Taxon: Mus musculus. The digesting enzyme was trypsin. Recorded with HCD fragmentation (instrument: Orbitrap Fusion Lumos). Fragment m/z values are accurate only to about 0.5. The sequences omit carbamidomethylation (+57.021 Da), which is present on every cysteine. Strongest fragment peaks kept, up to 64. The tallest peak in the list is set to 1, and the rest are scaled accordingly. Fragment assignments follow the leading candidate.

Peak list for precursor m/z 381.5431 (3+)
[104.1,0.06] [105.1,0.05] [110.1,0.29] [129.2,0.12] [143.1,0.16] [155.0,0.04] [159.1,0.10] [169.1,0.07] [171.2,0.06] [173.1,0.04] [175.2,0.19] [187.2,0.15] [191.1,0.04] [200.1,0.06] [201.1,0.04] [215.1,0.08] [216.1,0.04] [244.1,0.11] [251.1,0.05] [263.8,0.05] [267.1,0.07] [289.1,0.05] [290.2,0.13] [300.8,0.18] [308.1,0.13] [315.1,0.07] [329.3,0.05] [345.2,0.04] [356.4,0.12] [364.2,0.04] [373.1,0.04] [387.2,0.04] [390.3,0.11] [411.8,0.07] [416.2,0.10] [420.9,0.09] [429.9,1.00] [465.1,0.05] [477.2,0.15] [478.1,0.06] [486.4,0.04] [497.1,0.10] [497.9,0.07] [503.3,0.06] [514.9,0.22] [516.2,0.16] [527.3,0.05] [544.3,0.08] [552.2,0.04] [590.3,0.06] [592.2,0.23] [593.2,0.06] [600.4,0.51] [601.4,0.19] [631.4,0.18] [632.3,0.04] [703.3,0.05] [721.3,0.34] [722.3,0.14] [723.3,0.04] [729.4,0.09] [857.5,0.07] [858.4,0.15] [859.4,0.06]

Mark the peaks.
y1: 175.2
a2: 187.2
b2: 215.1
y6^3: 244.1
y5^2: 300.8
y6-H2O^2: 356.4
y3: 390.3
y9^2: 465.1
y4: 503.3
y5: 600.4
y5 13C: 601.4
y6: 729.4
y8: 857.5

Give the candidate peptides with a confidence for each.
- VDAGAEPISKR [99%]